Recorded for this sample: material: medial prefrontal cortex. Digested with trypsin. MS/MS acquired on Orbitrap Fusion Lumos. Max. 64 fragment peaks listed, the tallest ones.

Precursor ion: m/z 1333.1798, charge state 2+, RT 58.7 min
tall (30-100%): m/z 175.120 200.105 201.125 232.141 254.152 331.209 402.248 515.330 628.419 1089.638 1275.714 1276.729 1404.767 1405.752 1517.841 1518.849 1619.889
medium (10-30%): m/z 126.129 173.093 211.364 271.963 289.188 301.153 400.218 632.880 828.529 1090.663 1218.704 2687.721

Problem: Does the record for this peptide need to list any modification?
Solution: No, none.

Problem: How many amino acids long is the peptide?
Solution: It contains 25 residues.

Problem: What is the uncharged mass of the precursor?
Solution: Taking the proton mass 1.00728 off the m/z and then multiplying by 2 gives 2664.345 Da.

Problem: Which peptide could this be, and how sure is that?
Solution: VTAQSTNSEETIEGEFNTVLLAVGR
Posterior probability: 0.99
Next best: none in contention

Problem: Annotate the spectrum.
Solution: 173.093 int. TA; 175.120 y(1); 200.105 int. AQ; 201.125 b(2); 232.141 y(2); 254.152 b(3)-H2O; 301.153 int. TAQ; 331.209 y(3); 400.218 b(4); 402.248 y(4); 515.330 y(5); 628.419 y(6); 828.529 y(8); 1089.638 y(10); 1218.704 y(11); 1275.714 y(12); 1276.729 y(12) M+1; 1404.767 y(13); 1517.841 y(14); 1518.849 y(14) M+1